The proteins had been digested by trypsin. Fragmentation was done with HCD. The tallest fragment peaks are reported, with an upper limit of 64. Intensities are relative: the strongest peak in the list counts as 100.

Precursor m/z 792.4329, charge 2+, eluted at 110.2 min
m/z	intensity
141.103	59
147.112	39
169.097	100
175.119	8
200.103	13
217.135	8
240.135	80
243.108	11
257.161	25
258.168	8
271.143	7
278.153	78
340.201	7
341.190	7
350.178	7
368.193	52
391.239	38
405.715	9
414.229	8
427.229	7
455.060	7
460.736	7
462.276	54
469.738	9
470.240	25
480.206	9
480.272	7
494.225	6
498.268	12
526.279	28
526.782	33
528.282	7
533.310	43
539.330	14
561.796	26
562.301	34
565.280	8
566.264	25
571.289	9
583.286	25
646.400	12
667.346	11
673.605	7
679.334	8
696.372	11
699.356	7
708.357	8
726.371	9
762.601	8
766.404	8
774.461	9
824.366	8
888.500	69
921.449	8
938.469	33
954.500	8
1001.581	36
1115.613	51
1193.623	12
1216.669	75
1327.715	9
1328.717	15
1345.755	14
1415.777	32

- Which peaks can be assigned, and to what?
  - y1, 147.11
- y2, 278.15
- y3, 391.24
- y4, 462.28
- y5, 533.31
- y6, 646.40
- y7, 774.46
- y8, 888.50
- y9, 1001.58
- y10, 1115.61
- y11, 1216.67
- y13, 1415.78
- b2, 169.10
- b3, 240.14
- b4, 368.19
- b6, 583.29
- b7, 696.37
- b9, 938.47
- b12, 1193.62
- y12-NH3, 1327.72
- b4-H2O, 350.18
- b6-H2O, 565.28
- b6-NH3, 566.26
- b7-NH3, 679.33
- b9-NH3, 921.45
- a2, 141.10
- a4, 340.20
- AQ internal, 200.10
- NQ internal, 243.11
- AAQ internal, 271.14
- NQLA internal, 427.23
- NINQ internal, 470.24

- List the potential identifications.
  PAAQTNINQLAAIMK - 99%

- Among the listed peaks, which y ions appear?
  y1, y2, y3, y4, y5, y6, y7, y8, y9, y10, y11 and y13.